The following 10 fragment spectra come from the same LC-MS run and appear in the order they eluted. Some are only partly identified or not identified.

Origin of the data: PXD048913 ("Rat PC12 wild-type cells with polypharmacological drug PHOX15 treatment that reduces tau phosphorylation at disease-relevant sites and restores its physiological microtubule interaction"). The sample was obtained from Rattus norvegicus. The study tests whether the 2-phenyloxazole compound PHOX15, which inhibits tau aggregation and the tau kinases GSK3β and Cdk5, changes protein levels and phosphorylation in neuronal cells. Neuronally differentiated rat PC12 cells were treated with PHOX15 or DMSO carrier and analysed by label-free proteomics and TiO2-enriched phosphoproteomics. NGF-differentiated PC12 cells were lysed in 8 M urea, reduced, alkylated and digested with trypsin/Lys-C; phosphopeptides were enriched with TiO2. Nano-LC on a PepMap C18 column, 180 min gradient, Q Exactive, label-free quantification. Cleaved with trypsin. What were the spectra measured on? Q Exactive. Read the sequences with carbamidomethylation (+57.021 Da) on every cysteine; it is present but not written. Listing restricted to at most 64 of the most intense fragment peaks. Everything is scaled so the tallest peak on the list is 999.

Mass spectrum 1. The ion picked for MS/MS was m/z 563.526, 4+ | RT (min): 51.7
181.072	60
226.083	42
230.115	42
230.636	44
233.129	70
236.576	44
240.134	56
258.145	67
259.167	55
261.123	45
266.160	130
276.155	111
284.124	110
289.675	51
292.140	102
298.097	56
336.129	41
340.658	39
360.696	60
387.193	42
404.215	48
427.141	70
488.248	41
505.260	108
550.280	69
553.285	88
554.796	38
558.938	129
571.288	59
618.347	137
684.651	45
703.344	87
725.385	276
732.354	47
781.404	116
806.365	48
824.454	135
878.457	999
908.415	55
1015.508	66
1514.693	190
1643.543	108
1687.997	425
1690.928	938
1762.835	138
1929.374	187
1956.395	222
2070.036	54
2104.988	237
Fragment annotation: 276.16 [y2] | 404.22 [y3] | 505.26 [y4] | 618.35 [y5] | 781.40 [y6] | 878.46 [y7] | 1015.51 [y8] | 181.07 [b1] | 360.70 [b6²⁺] | 2104.99 [b17] | 258.15 [y2-H2O] | 387.19 [y3-NH3] | 1514.69 [y12-NH3] | 292.14 [b2-NH3] | 703.34 [b6-NH3] | 427.14 [int(ECH)] | 732.35 [int(PYLTQE)]
Best match: [Carbamyl]-HKPVTNQVECHPYLTQEK, 75%

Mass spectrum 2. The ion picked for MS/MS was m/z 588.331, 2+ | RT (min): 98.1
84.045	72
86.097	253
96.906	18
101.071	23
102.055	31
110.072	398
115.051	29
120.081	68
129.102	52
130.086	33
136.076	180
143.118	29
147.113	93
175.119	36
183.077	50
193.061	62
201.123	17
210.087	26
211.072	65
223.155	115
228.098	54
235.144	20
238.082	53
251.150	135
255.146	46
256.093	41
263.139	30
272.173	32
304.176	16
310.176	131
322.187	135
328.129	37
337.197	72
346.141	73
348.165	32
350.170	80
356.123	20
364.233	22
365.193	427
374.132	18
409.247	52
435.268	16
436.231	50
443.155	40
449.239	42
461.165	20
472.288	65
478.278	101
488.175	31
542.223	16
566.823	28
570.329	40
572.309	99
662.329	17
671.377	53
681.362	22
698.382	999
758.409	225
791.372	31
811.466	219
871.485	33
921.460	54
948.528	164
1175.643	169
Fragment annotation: 175.12 [y1] | 272.17 [y2] | 472.29 [y4] | 698.38 [y6] | 811.47 [y7] | 948.53 [y8] | 115.05 [b1] | 365.19 [b3] | 478.28 [b4] | 255.15 [y2-NH3] | 681.36 [y6-NH3] | 337.20 [a3] | 201.12 [int(SL)] | 223.16 [int(LH-CO)] | 251.15 [int(LH)] | 364.23 [int(LHI)] | 84.05 [imm. E-H2O] | 86.10 [imm. L/I] | 102.06 [imm. E] | 110.07 [imm. H]
Best match: [Carbamyl]-ALHIPESLPR, 85%

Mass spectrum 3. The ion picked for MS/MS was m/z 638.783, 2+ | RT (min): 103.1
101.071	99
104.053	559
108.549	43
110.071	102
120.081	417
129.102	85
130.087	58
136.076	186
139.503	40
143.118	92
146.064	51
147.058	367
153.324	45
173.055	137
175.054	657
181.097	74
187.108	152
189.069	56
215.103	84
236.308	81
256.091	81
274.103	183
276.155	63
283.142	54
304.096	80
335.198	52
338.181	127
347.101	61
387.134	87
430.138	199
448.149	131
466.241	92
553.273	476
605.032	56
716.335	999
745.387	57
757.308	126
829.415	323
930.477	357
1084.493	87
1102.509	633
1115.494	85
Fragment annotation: 338.18 [y2] | 466.24 [y3] | 553.27 [y4] | 716.34 [y5] | 829.42 [y6] | 930.48 [y7] | 1102.51 [y9] | 175.05 [b1] | 347.10 [b3] | 448.15 [b4] | 1084.49 [y9-H2O] | 430.14 [b4-H2O] | 147.06 [a1] | 173.06 [int(GD)] | 256.09 [int(GDT-H2O)] | 274.10 [int(GDT)] | 101.07 [imm. Q] | 104.05 [imm. M] | 136.08 [imm. Y]
Best match: [Carbamyl]-MGDTLYSQYR, 90%
Protein's organism: Rattus norvegicus

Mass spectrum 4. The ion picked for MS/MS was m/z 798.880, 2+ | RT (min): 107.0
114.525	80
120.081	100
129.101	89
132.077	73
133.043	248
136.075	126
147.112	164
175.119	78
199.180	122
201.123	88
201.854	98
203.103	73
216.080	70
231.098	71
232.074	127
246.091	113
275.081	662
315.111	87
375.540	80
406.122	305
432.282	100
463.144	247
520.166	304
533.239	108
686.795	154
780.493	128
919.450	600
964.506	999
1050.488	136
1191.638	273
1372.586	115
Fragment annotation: 147.11 [y1] | 432.28 [y4] | 964.51 [y9] | 1191.64 [y12] | 275.08 [b2] | 406.12 [b3] | 463.14 [b4] | 520.17 [b5] | 129.10 [y1-H2O] | 246.09 [int(MGG)] | 533.24 [int(PSNAY)] | 133.04 [imm. C(cam)] | 136.08 [imm. Y]
Best match: [Carbamyl]-ACMGGLPSNAYTAIK, 90%
Protein's organism: Rattus norvegicus

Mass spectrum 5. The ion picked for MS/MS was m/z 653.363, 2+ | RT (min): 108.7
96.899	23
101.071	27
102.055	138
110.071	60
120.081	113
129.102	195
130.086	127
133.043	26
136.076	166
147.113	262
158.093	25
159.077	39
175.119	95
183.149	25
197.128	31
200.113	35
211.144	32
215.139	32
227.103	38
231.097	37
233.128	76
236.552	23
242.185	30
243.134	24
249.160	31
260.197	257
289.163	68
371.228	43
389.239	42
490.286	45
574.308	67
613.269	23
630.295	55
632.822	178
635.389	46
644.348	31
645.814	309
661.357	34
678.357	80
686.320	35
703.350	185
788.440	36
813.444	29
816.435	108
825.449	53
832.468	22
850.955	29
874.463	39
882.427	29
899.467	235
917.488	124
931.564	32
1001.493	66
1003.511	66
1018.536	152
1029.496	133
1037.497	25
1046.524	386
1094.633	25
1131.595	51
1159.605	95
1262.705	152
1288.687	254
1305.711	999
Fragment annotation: 147.11 [y1] | 260.20 [y2] | 389.24 [y3] | 490.29 [y4] | 200.11 [b1] | 574.31 [b4] | 703.35 [b5] | 816.44 [b6] | 917.49 [b7] | 1046.52 [b8] | 1159.61 [b9] | 129.10 [y1-H2O] | 130.09 [y1-NH3] | 242.19 [y2-H2O] | 371.23 [y3-H2O] | 686.32 [b5-NH3] | 899.47 [b7-H2O] | 1029.50 [b8-NH3] | 788.44 [a6] | 1018.54 [a8] | 1305.71 [prec] | 102.06 [imm. E] | 120.08 [imm. F]
Best match: [Carbamyl]-RNFLELTELK, 80%

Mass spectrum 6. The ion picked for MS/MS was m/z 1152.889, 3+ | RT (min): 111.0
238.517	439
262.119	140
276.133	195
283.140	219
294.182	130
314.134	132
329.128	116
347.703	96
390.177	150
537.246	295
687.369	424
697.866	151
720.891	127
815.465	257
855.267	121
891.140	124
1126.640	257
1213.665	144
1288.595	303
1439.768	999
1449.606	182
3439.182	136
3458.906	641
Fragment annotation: 687.37 [y7] | 815.47 [y8] | 1126.64 [y11] | 1213.67 [y12] | 1439.77 [y14] | 262.12 [b2] | 390.18 [b3] | 537.25 [b4] | 1288.60 [b11] | 276.13 [int(FQ)] | 283.14 [int(PAN)] | 314.13 [int(PES)] | 329.13 [int(CPA)]
Best match: [Carbamyl]-AFQFVETHGEVCPANWTPESPTIKPSPTASK, 30%

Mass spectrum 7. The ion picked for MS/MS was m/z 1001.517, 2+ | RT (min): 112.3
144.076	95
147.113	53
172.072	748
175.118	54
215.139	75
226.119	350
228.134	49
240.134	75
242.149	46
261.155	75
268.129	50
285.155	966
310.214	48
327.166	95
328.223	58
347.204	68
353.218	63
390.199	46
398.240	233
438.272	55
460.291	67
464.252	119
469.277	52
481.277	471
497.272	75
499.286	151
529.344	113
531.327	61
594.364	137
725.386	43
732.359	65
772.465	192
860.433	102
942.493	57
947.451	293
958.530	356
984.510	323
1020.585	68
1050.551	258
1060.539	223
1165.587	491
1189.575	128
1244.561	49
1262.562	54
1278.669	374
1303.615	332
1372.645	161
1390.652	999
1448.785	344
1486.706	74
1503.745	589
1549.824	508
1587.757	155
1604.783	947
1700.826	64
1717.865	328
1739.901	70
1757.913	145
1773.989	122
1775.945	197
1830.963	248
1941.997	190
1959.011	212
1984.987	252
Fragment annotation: 147.11 [y1] | 261.16 [y2] | 390.20 [y3] | 732.36 [y6] | 860.43 [y7] | 947.45 [y8] | 1060.54 [y9] | 1189.58 [y10] | 1303.62 [y11] | 1390.65 [y12] | 1503.75 [y13] | 1604.78 [y14] | 1717.87 [y15] | 1830.96 [y16] | 172.07 [b1] | 285.16 [b2] | 398.24 [b3] | 499.29 [b4] | 942.49 [b8] | 1372.65 [y12-H2O] | 1486.71 [y13-NH3] | 1587.76 [y14-NH3] | 1700.83 [y15-NH3] | 268.13 [b2-NH3] | 481.28 [b4-H2O] | 594.36 [b5-H2O] | 144.08 [a1] | 215.14 [int(LT)] | 310.21 [int(LLT-H2O)] | 328.22 [int(LLT)]
Best match: [Carbamyl]-QLLTLSNELSQARDENK, 90%
Protein's organism: Rattus norvegicus

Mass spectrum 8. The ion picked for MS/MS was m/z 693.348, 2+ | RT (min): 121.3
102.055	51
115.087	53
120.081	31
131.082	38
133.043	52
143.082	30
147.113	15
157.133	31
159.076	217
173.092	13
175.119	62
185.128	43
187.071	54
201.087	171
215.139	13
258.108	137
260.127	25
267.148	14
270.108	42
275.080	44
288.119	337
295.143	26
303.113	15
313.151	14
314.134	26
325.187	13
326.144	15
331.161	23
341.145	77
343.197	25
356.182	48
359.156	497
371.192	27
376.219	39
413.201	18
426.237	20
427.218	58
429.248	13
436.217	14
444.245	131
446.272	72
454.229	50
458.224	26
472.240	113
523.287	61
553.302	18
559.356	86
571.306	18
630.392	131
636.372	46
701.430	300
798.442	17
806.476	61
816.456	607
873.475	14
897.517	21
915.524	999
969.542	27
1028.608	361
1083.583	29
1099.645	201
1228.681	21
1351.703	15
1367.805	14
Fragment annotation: 147.11 [y1] | 376.22 [y3] | 523.29 [y4] | 636.37 [y5] | 806.48 [y7] | 969.54 [y8] | 1083.58 [y9] | 143.08 [b1] | 303.11 [b2] | 115.09 [a1] | 120.08 [imm. F] | 133.04 [imm. C(cam)]
Best match: [Carbamyl]-VCNYGLIFTQK, 40%

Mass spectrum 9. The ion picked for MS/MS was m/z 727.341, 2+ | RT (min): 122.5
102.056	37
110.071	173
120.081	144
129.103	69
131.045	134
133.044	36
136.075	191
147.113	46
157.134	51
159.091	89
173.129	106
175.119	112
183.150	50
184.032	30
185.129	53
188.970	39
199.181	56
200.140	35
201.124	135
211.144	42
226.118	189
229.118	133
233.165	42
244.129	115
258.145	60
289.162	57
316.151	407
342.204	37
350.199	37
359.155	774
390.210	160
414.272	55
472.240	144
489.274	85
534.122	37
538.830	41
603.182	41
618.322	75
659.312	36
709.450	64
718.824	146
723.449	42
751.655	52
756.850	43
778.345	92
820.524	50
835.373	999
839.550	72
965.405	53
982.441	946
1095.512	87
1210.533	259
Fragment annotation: 175.12 [y1] | 289.16 [y2] | 390.21 [y3] | 489.27 [y4] | 618.32 [y5] | 778.35 [y6] | 835.37 [y7] | 982.44 [y8] | 131.05 [b1] | 244.13 [b2] | 359.16 [b3] | 472.24 [b4] | 965.41 [b8] | 226.12 [b2-H2O] | 718.82 [prec-NH3²⁺] | 173.13 [int(VT-CO)] | 201.12 [int(VT)] | 229.12 [int(LD)] | 342.20 [int(LDL)] | 102.06 [imm. E] | 120.08 [imm. F] | 133.04 [imm. C(cam)]
Best match: [Carbamyl]-SLDLFGCEVTNR, 90%
Protein's organism: Rattus norvegicus

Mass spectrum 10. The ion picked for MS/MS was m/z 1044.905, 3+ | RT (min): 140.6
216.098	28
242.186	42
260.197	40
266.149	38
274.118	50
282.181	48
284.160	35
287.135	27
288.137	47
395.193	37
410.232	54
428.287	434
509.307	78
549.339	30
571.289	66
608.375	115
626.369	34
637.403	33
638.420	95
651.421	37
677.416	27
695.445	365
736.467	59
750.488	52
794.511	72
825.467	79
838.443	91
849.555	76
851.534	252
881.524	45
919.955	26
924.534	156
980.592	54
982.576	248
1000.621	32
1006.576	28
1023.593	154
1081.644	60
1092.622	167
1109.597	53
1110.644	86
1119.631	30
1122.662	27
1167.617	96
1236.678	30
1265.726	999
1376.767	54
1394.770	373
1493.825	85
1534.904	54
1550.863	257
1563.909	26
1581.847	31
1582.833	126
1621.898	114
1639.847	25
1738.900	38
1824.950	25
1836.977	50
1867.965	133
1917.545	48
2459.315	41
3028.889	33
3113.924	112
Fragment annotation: 260.20 [y2] | 428.29 [y4] | 638.42 [y6] | 695.45 [y7] | 794.51 [y8] | 851.53 [y9] | 982.58 [y10] | 1081.64 [y11] | 1265.73 [y13] | 1394.77 [y14] | 1493.83 [y15] | 1550.86 [y16] | 1621.90 [y17] | 1836.98 [y19] | 288.14 [b2] | 626.37 [b5] | 825.47 [b7] | 924.53 [b8] | 1023.59 [b9] | 1110.64 [b10] | 1582.83 [b14] | 1639.85 [b15] | 1867.97 [b17] | 242.19 [y2-H2O] | 1376.77 [y14-H2O] | 1006.58 [b9-NH3] | 1092.62 [b10-H2O] | 216.10 [int(SQ)] | 266.15 [int(PSV-H2O)] | 274.12 [int(SW)] | 282.18 [int(PLA)] | 284.16 [int(PSV)] | 287.14 [int(SQA)] | 509.31 [int(PLAQV)] | 571.29 [int(PSVMGV)] | 608.38 [int(PLAQVV)]
Best match: [Carbamyl]-MLKPLAQVVSWSQAGVEPSVMGVGPIPAIK, 70%